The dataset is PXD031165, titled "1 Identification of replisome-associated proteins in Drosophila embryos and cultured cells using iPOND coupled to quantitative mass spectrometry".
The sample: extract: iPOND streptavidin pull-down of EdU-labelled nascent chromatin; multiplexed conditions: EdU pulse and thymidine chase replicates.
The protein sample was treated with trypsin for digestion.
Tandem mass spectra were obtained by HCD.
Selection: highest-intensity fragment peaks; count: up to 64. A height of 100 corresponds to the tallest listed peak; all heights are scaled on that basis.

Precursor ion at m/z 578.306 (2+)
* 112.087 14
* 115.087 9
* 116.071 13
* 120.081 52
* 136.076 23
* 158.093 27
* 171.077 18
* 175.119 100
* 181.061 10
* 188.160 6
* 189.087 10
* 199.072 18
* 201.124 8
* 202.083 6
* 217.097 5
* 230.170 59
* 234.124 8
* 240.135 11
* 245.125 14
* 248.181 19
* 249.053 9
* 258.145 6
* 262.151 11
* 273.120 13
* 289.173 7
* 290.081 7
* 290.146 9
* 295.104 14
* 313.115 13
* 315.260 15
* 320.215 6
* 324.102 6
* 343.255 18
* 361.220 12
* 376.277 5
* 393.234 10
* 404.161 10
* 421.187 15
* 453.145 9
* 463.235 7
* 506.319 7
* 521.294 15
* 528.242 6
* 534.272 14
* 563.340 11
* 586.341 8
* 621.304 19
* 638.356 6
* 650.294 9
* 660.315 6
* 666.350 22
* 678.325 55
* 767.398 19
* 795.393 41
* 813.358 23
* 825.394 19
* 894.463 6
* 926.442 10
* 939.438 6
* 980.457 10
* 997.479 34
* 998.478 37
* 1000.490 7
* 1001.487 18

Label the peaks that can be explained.
  112.087 imm(R-NH3)
  136.076 imm(Y)
  158.093 y1-NH3
  175.119 y1
  230.170 whole tag
  245.125 y2-NH3
  262.151 y2
  290.081 internal GCE
  315.260 a1
  324.102 internal YGC
  343.255 b1
  361.220 y3
  453.145 internal YGCE
  506.319 b2
  563.340 b3
  638.356 a4
  650.294 y6
  666.350 b4
  767.398 a5
  795.393 b5
  813.358 y7
  894.463 b6

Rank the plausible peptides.
  [TMT6plex]-LYGCEVSR, confident

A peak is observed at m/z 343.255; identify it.
The annotation at m/z 343.255 is b1, which stands for the first residue (L), charge 1+.

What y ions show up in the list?
y1, y2, y3, y6 and y7.

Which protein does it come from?
Alpha-aminoadipic semialdehyde synthase, mitochondrial (BEST:CK02318, Q6NP53), residues 294 to 301; it is shared, with other genes numbering 1.